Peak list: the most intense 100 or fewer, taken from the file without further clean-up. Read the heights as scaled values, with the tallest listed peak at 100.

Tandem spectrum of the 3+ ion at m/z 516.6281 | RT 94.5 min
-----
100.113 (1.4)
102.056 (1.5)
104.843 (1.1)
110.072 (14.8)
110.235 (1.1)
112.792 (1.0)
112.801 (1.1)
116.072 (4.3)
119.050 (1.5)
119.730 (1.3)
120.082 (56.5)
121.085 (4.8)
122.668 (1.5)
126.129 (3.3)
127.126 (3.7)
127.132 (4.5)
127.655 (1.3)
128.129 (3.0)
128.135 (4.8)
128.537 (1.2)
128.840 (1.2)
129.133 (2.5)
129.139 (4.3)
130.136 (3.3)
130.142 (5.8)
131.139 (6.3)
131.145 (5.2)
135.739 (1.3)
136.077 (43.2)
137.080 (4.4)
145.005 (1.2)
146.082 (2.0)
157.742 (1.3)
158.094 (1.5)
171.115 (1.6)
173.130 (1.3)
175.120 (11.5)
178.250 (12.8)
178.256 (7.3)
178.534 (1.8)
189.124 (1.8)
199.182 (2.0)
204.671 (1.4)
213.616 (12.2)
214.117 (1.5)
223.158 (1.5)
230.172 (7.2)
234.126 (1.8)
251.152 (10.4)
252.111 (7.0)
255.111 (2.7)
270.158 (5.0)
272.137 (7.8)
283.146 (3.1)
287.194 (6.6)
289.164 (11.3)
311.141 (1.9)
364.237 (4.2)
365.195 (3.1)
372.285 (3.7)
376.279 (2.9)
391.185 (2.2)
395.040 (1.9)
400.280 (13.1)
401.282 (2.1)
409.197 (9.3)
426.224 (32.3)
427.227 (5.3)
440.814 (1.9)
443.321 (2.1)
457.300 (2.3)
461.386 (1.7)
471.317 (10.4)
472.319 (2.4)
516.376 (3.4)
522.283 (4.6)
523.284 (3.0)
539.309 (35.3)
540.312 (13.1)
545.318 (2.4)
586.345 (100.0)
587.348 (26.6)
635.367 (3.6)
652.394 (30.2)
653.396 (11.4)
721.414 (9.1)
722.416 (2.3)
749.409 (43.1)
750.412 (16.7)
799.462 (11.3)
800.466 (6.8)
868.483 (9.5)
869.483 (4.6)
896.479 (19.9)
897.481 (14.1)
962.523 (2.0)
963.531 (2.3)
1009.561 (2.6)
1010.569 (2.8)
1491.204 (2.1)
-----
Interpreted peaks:
  175.120 y1
  289.164 y2
  426.224 y3
  213.616 y3²⁺
  539.309 y4
  270.158 y4²⁺
  652.394 y5
  799.462 y6
  962.523 y7
  287.194 b1
  400.280 b2
  471.317 b3
  586.345 b4
  749.409 b5
  896.479 b6
  1009.561 b7
  158.094 y1-NH3
  272.137 y2-NH3
  409.197 y3-NH3
  522.283 y4-NH3
  635.367 y5-NH3
  372.285 a2
  443.321 a3
  721.414 a5
  868.483 a6
  223.158 internal LH-CO
  251.152 internal LH
  252.111 internal HN
  283.146 internal YF-CO
  311.141 internal YF
  364.237 internal LLH
  365.195 internal LHN
  110.072 imm(H)
  120.082 imm(F)
  136.077 imm(Y)
  230.172 whole tag
  126.129 reporter ion
  127.126 reporter ion
  127.132 reporter ion
  128.129 reporter ion
  128.135 reporter ion
  129.133 reporter ion
  129.139 reporter ion
  130.136 reporter ion
  130.142 reporter ion
  131.139 reporter ion
  131.145 reporter ion
  121.085 imm(F) isotope
  137.080 imm(Y) isotope
  214.117 y3²⁺ isotope
  401.282 b2 isotope
  427.227 y3 isotope
  472.319 b3 isotope
  523.284 y4-NH3 isotope
  540.312 y4 isotope
  587.348 b4 isotope
  653.396 y5 isotope
  722.416 a5 isotope
  750.412 b5 isotope
  800.466 y6 isotope
  869.483 a6 isotope
  897.481 b6 isotope
  963.531 y7 isotope
  1010.569 b7 isotope
Sequence: (+229.16)-GIADYFLLHNR
Conf.: 0.99
PTMs: a TMT 6/10/11-plex tag on the N-terminus; Formula: C69[13C]4H111N18[15N]O18; Theoretical neutral mass: 1546.8459 Da; Mass error: +10.7 ppm; Intensity explained: 90%; Bond coverage: 10 of 10; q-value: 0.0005; Protein's organism: Desulfitobacterium hafniense; Precursor neutral mass: 1546.862 Da

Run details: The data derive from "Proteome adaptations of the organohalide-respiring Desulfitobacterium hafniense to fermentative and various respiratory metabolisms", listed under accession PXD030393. Species sampled: Desulfitobacterium hafniense DCB-2. Sample conditions: strain: DCB-2; material: cells; extract: OFF-Gel peptide fraction; fraction: 09. Cleaved with trypsin. Instrument = Orbitrap Fusion Lumos; fragmentation = HCD.